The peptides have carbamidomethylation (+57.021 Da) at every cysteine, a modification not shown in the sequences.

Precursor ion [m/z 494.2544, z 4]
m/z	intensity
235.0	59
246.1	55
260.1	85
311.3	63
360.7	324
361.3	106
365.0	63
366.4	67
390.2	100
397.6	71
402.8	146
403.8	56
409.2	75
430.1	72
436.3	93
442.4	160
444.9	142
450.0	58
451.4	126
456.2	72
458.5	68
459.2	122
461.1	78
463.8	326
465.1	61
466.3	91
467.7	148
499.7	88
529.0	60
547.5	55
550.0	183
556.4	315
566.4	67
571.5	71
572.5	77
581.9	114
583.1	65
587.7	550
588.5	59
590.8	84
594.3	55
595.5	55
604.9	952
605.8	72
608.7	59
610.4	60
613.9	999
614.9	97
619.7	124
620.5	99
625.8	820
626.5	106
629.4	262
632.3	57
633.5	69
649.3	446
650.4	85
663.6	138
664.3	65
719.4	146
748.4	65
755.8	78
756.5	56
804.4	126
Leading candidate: VNIHGGAVS(fo)LGHPIGM(ox)SGAR 0.90
Elemental formula: C83H136N28O26S; Monoisotopic mass: 1972.9901 Da; Precursor mass error: -0.8 ppm; Matched intensity: 35%; Bond coverage: 11 of 19; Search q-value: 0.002; Protein: Acetyl-CoA acetyltransferase, mitochondrial (Acat1, Q8QZT1); Species: Mus musculus; Neutral mass: 1972.988 Da; Order taken from the database: V1-N2, I3-G6, G11-H12, P13-I14, S17-G18, A19-R20
Fragment ions:
ion	m/z
y2	246.1
y4	390.2
y8 2+	402.8
y14 3+	466.3
y10 2+	499.7
y11 2+	556.4
y18 3+	587.7
y6	594.3
y12 2+	613.9
b7-NH3	632.3
b7	649.3
b7 M+1	650.4
y13 2+	663.6
b15 2+	719.4
b8	748.4
y8	804.4

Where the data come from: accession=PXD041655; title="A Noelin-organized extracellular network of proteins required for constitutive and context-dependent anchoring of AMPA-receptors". Organisms in this study: Mus musculus and Rattus norvegicus. Enzyme: trypsin. MS2 fragmentation method: CID. Fragment masses are of low resolution, good to about 0.5 m/z.